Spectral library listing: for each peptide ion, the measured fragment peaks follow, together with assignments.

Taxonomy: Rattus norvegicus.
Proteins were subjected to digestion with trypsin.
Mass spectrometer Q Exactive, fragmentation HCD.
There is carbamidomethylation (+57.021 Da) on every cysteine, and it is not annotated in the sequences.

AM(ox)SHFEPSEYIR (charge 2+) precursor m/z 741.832
147.113	20	?
175.120	40	y1
186.124	30	?
197.104	12	?
214.119	12	?
215.139	11	?
218.151	17	?
223.156	17	?
225.098	24	?
239.114	25	?
242.150	24	?
244.094	14	?
249.160	27	?
251.150	26	?
272.172	15	?
277.156	26	?
300.812	12	?
327.239	11	?
331.236	12	?
348.193	13	?
352.198	25	?
367.162	17	?
384.261	21	?
388.257	32	?
391.207	13	?
409.220	39	?
412.255	45	?
423.294	14	?
443.168	13	b4
483.294	14	?
494.311	21	?
497.347	31	?
501.339	17	?
522.305	32	?
525.339	21	?
527.254	12	?
572.378	13	?
579.325	60	?
589.283	11	y9^2
589.785	12	y9^2 13C
601.310	19	?
611.293	25	?
629.303	75	?
660.341	14	?
689.396	20	?
709.848	27	?
710.338	23	?
714.392	100	?
719.283	15	b6
724.381	42	?
759.419	12	?
764.393	82	y6
796.353	12	?
887.417	24	?
893.439	48	y7
973.978	12	?
986.487	22	?
996.455	17	?
1040.505	74	y8
1076.540	17	?
1156.496	17	?
1177.556	12	y9
1264.582	14	y10
1270.529	22	?
Reliability: 0.90